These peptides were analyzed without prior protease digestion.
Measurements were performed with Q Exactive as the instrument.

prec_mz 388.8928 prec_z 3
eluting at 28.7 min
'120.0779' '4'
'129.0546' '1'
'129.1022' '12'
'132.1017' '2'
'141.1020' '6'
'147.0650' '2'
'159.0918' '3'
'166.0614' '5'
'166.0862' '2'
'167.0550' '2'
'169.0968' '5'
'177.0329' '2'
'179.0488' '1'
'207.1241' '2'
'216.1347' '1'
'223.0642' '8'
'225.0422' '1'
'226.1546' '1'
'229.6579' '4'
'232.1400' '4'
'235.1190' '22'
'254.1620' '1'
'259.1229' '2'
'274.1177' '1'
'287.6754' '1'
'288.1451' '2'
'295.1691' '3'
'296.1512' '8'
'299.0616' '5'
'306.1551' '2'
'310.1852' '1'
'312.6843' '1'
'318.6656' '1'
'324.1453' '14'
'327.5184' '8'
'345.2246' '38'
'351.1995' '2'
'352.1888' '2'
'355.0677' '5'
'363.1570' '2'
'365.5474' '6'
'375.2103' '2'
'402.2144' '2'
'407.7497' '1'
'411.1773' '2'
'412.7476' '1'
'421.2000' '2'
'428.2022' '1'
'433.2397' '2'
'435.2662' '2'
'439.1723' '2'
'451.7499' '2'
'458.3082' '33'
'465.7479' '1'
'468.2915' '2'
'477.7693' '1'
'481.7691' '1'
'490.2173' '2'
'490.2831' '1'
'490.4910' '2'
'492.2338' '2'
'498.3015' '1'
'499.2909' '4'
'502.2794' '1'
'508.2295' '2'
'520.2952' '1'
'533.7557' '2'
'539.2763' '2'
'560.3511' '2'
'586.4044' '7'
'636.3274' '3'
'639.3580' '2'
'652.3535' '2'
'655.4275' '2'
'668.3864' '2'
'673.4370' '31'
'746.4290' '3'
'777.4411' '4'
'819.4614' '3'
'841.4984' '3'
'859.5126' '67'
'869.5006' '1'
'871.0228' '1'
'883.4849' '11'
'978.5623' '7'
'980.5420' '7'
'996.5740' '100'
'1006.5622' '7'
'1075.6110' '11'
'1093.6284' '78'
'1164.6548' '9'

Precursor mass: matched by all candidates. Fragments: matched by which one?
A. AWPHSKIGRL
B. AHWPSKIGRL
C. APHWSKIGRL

Answer C: APHWSKIGRL.

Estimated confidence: 99%
Annotated peaks: 996.5740 (y8), 1093.6284 (y9), 859.5126 (y7), 345.2246 (y3), 458.3082 (y4), 673.4370 (y6), 235.1190 (internal-PH), 324.1453 (internal-HW), 1075.6110 (y9-H2O), 296.1512 (internal-HW-CO), 586.4044 (y5), 978.5623 (y8-H2O), 141.1020 (a2), 169.0968 (b2), 229.6579 (y4^2), 159.0918 (imm W), 636.3274 (internal-PHWSK), 841.4984 (y7-H2O), 508.2295 (internal-PHWS), 207.1241 (internal-PH-CO), 539.2763 (internal-HWSK), 411.1773 (internal-HWS), 402.2144 (b7-NH3^2), 655.4275 (y6-H2O), 306.1551 (b3), 132.1017 (y1), 421.2000 (internal-PHW), 288.1451 (b3-H2O), 492.2338 (b4), 216.1347 (internal-SK), 490.2831 (y8-NH3^2), 274.1177 (internal-WS)